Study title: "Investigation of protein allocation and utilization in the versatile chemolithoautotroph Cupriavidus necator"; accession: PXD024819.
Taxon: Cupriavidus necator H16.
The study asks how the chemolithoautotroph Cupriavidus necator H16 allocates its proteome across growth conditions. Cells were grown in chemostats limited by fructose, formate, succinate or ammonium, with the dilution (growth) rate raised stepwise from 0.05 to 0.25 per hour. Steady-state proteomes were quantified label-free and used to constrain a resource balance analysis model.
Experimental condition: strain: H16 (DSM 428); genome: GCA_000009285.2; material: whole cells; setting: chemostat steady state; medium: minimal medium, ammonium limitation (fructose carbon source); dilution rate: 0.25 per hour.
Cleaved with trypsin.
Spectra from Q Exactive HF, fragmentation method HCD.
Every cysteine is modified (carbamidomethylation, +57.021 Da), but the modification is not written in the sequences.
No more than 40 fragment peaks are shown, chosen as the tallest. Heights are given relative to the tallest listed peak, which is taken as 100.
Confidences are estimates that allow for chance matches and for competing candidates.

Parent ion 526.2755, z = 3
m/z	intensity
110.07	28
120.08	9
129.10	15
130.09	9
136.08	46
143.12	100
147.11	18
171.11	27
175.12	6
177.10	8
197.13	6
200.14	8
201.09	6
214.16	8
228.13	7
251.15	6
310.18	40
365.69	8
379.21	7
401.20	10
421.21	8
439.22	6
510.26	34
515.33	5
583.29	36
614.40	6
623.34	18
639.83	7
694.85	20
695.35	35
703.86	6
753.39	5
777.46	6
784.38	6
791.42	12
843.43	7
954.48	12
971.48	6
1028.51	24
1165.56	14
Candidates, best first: {"AVQIHGGAGYIAEYK": 0.99}
Modifications: none | Error: +0.1 ppm | Intensity explained: 88% | Bond coverage: 13 of 14 | Organism: Cupriavidus necator
Fragment ions: 110.07 imm H, 129.10 y1-H2O, 130.09 y1-NH3, 136.08 imm Y, 143.12 a2, 147.11 y1, 171.11 b2, 200.14 int(VQ-CO), 201.09 int(AE), 228.13 int(VQ), 251.15 int(IH), 310.18 y2, 379.21 int(QIH), 421.21 y3-H2O, 439.22 y3, 510.26 y4, 583.29 y11++, 623.34 y5, 639.83 y12++, 694.85 y13-H2O++, 695.35 y13-NH3++, 703.86 y13++, 753.39 y14++, 791.42 b9, 843.43 y7, 954.48 b10, 971.48 y9, 1028.51 y10, 1165.56 y11